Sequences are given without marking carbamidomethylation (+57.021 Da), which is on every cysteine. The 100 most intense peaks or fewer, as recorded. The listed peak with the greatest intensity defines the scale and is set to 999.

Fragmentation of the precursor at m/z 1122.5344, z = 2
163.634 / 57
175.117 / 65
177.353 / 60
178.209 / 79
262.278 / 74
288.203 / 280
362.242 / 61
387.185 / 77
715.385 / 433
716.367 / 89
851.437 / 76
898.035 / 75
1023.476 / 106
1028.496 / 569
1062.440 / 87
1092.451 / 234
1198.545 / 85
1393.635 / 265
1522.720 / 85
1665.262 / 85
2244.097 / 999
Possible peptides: {"VVTGLDHEFSMPTDAGPSDIR": "90%"}
Intensity explained: 50%; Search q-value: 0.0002; Protein: Protein transport protein sec16 (LOC113494061, A0A7E5VI51); Organism: Trichoplusia ni; Measured neutral mass: 2243.054 Da
Ion assignments: 175.12 -> y1 | 288.20 -> y2 | 387.19 -> internal-TGLD | 715.39 -> y7 | 851.44 -> b8 | 1023.48 -> y19^2 | 1028.50 -> y10 | 1198.55 -> b11-H2O | 1393.64 -> y13

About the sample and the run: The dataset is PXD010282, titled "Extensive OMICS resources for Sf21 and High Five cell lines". Species listed for the study: Spodoptera frugiperda and Trichoplusia ni. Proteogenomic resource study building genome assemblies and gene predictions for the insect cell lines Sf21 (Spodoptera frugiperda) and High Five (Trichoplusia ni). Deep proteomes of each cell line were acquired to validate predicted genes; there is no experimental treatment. Conditions of this sample: strain: High Five; material: cells; extract: tryptic peptides, high pH reversed-phase prefractionated; method: MaxQuant Andromeda peak list, HCD FTMS. Enzyme: trypsin. These are deconvoluted peaks, so an ion of higher charge, the precursor included, can appear at its 1+ m/z.